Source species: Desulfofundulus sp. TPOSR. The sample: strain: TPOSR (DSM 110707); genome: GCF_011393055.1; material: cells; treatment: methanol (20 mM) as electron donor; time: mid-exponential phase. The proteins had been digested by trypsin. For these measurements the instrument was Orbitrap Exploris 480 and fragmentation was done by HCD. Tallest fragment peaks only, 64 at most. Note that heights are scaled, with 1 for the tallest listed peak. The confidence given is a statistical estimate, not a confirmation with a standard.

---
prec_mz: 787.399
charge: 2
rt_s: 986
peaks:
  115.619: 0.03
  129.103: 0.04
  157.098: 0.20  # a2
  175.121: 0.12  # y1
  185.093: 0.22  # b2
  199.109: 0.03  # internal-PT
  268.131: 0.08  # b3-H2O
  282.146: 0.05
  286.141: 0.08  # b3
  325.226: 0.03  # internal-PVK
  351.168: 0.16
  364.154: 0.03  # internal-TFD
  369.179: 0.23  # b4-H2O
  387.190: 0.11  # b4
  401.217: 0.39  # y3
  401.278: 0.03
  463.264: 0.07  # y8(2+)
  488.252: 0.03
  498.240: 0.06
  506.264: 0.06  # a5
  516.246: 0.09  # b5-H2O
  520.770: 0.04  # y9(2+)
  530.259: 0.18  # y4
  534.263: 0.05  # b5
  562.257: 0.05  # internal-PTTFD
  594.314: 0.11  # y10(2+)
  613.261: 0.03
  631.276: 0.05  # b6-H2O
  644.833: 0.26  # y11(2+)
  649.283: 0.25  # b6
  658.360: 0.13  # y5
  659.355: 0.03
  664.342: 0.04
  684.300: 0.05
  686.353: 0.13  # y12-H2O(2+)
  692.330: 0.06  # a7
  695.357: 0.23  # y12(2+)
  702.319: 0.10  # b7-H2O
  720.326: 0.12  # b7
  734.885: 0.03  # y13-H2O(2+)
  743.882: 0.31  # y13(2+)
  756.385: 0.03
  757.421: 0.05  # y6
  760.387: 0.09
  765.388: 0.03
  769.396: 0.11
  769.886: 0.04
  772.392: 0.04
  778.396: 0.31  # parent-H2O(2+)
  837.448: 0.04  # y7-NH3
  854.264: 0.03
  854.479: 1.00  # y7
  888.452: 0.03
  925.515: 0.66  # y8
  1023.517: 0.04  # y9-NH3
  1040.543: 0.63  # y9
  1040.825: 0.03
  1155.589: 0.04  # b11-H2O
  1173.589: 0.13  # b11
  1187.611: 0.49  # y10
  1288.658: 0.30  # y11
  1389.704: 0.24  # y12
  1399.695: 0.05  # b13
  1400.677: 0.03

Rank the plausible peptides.
SPTTFDAPVKEPER
Confidence in the match: very strong, 99%
Runners-up: none in contention

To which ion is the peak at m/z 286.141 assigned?
mz=286.141; ion=b3; description=the first 3 residues (SPT), charge 1+